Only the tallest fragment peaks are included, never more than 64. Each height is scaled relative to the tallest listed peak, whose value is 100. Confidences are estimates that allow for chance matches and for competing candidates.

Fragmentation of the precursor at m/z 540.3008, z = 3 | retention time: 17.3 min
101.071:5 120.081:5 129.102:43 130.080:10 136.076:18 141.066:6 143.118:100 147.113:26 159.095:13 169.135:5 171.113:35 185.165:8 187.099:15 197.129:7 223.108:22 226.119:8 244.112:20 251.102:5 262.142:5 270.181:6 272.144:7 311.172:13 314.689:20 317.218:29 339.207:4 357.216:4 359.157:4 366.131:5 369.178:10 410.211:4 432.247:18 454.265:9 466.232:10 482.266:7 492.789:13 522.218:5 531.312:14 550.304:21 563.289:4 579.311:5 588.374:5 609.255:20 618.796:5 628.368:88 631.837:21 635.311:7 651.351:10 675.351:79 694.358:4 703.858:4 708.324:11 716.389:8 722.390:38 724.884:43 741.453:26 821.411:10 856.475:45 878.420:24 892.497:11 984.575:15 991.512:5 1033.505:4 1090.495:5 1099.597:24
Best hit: GLVSYDKN(deam)LPVDGLK
Match confidence: highly likely
Other contenders: none
Modifications: deamidation on N8; Formula: C73H119N17O24; Error: +11.8 ppm; Matched intensity: 74%; Bond coverage: 12 of 14; From protein: serine-type D-Ala-D-Ala carboxypeptidase (BGL52_01075, A0AAN1C613); Location: 244-258
Peak identities: y1-H2O 129.10; Y immonium 136.08; a2 143.12; y1 147.11; int(PV-CO) 169.14; b2 171.11; int(PV) 197.13; int(SY-CO) 223.11; int(SY) 251.10; b3 270.18; y6++ 314.69; y3 317.22; b4-H2O 339.21; b4 357.22; int(DKN(deam)) 359.16; int(SYD) 366.13; int(PVDG) 369.18; y4 432.25; int(KN(deam)LP) 454.27; y9++ 492.79; int(YDKN(deam)) 522.22; y5 531.31; y10++ 550.30; y6 628.37; y11++ 631.84; b6 635.31; y12++ 675.35; y13++ 724.88; y7 741.45; y8 856.48; b8 878.42; y9 984.58; b9 991.51; y10 1099.60

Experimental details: The biological material was derived from Lacticaseibacillus casei BL23. Experimental condition: strain: BL23; genome: NC_010999; material: membrane vesicles from culture supernatant; medium: MRS; time: 24 h growth; extract: vesicles by ultracentrifugation only; fraction: intense gel band 1. Digestion was done with trypsin. Analysis was carried out on Orbitrap Exploris 480.